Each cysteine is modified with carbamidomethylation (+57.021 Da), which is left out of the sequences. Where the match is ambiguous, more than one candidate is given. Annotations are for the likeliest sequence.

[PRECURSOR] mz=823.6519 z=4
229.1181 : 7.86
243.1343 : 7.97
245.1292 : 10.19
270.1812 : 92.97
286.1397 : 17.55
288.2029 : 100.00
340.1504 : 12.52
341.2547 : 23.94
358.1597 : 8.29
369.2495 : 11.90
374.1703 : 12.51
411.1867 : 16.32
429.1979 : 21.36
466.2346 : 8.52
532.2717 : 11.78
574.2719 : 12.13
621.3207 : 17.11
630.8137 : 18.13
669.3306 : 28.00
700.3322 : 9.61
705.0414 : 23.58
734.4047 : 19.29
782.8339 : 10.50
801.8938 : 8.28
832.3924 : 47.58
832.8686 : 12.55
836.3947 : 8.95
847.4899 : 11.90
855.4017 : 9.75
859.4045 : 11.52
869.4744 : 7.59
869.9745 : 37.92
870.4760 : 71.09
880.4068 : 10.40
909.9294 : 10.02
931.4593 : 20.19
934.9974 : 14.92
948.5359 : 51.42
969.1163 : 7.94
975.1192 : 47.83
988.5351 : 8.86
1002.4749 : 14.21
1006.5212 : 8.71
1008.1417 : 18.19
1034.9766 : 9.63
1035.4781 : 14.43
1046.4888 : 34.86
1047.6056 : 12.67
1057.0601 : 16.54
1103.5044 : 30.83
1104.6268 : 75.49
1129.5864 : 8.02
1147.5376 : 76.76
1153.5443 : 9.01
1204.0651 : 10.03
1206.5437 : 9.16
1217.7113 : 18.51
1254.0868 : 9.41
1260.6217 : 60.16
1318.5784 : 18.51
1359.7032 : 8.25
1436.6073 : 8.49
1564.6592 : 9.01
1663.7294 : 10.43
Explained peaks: {"y2": 288.2029, "b3": 270.1812, "y9": 1147.5376, "y10": 1260.6217, "y25+++": 975.1192, "y6": 832.3924, "y8": 1046.4888, "y18++": 1103.5044, "y5": 669.3306, "a4": 341.2547, "y7": 931.4593, "y26+++": 1008.1417, "y10++": 630.8137, "int(N(+0.98)GL)": 286.1397, "y17++ M+1": 1035.4781, "int(EDL-H2O)": 340.1504, "y9++": 574.2719, "b4": 369.2495, "y4": 532.2717, "y14++": 859.4045, "y15++": 909.9294, "y17++": 1034.9766, "y21++": 1254.0868, "y21+++": 836.3947, "y7++": 466.2346, "int(EDL)": 358.1597, "y13++": 801.8938, "int(DL)": 229.1181}
ID: LGVVN(+0.98)GLMTTVHSYTN(+0.98)DQVLTDVYHEDLR [probable, 90%]
Modified residues: deamidation on N5 and deamidation on N16; Precursor error: +0.6 ppm; Intensity explained: 55%; Backbone bonds with an ion: 16 of 28; Protein: Glyceraldehyde-3-phosphate dehydrogenase, plasmid (cbbGP, P50322); Protein positions: 171-199; Taxon: Cupriavidus necator

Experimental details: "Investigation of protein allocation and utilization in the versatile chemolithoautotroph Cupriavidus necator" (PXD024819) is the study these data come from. The sample was taken from Cupriavidus necator H16. The protease here was trypsin. Fragment spectra were generated by HCD and measured on Q Exactive HF.